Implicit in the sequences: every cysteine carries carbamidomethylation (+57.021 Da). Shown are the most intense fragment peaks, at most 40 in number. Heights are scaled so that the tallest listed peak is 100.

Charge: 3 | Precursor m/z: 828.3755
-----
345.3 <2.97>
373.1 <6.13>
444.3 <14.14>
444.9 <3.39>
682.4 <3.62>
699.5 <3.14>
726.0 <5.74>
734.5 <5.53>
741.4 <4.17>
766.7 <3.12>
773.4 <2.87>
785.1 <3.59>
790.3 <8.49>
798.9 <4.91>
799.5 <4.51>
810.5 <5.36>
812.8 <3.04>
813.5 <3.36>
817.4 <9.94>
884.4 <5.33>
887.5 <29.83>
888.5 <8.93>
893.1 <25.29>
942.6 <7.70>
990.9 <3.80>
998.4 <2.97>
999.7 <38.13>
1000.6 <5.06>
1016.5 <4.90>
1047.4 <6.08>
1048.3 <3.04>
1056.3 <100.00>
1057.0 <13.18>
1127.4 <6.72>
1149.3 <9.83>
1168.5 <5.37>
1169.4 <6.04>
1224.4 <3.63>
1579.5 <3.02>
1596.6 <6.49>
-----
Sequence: WWINVCEEHNVEPPEECKK, 99%
Elemental formula: C109H159N29O34S2 | Mass error: +0.0 ppm | Matched intensity: 71% | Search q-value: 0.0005 | Protein: Autophagy-related protein 27 (ATG27, P46989) | Taxon: Saccharomyces cerevisiae | Neutral mass: 2482.105 Da | Stretches of unproven order: E7-V11, P14-K18
Peaks accounted for: 1056.3 [y17 2+], 999.7 [y16 2+], 887.5 [y7 or b14-NH3 2+], 893.1 [y14 2+], 444.3 [y7 2+], 1149.3 [y18 2+], 790.3 [y6], 942.6 [y15 2+], 1596.6 [b12], 373.1 [b2], 1169.4 [b18 2+], 734.5 [b11 2+], 798.9 [b12 2+], 1016.5 [y8], 682.4 [b5-NH3], 812.8 [y13 2+], 345.3 [a2], 998.4 [y8-H2O]

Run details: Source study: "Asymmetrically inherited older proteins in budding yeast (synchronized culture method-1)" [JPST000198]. The material is from Saccharomyces cerevisiae. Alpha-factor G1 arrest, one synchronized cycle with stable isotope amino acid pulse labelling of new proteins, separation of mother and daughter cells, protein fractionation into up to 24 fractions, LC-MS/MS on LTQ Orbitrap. Conditions of this sample: material: daughter cells; treatment: alpha-factor synchronization; time: one cell cycle after G1 release; fraction: fraction 5. Enzyme used for proteolysis: trypsin. Run on LTQ Orbitrap. Fragments were measured at unit resolution, so match them within 0.5 m/z.